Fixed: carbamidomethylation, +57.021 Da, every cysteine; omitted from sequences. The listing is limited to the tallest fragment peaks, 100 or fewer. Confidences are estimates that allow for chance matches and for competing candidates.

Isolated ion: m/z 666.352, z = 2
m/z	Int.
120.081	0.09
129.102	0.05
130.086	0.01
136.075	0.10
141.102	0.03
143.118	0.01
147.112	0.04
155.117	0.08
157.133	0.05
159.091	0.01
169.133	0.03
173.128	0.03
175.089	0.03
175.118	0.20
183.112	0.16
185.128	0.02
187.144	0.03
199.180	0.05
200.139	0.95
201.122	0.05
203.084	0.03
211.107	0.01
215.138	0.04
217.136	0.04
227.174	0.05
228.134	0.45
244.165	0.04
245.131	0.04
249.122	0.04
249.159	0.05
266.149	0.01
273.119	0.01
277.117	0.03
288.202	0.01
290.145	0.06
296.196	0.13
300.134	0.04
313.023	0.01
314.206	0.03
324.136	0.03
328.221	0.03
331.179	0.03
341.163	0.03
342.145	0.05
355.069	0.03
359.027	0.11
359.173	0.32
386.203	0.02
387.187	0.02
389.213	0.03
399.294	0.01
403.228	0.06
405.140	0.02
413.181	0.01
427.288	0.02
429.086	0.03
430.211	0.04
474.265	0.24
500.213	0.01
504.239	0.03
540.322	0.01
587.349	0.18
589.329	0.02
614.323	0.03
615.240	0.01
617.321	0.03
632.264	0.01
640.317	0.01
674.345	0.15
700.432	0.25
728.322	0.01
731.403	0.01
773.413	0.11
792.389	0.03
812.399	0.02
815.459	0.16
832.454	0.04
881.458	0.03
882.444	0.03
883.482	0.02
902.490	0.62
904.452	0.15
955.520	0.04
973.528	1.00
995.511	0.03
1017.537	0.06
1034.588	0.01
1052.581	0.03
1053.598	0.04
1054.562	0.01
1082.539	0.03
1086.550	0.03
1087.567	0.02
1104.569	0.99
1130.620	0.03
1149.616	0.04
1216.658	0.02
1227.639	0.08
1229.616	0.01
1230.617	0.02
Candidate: NLMASDLIALN[+0.9840]R - very strong
Source protein: Polypeptide N-acetylgalactosaminyltransferase 13 (GALNT13, Q8IUC8)
Organism: Homo sapiens
Observed mass: 1330.689 Da
Residues the ladder does not order: N1-L2
Fragment assignments:
int IA-CO 157.133
int MA-CO 175.089
y_1 175.118
int IA 185.128
int LI-CO 199.180
a_2 200.139
int MA 203.084
b_2-NH3 211.107
int LM-CO 217.136
int LI 227.174
b_2 228.134
int LM 245.131
y_2-NH3 273.119
y_2 290.145
a_3 331.179
b_3-H2O 341.163
b_3-NH3 342.145
b_3 359.173
y_3-NH3 386.203
int ASDL 387.187
y_3 403.228
int MASD 405.140
b_4-NH3 413.181
b_4 430.211
y_4 474.265
b_5-NH3 500.213
y_5 587.349
b_6-NH3 615.240
b_6 632.264
y_6 700.432
b_7-NH3 728.322
y_7 815.459
y_8 902.490
y_9-H2O 955.520
y_9 973.528
y_10-H2O 1086.550
y_10 1104.569

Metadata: This sample is of Homo sapiens origin. How were the ions fragmented? By HCD.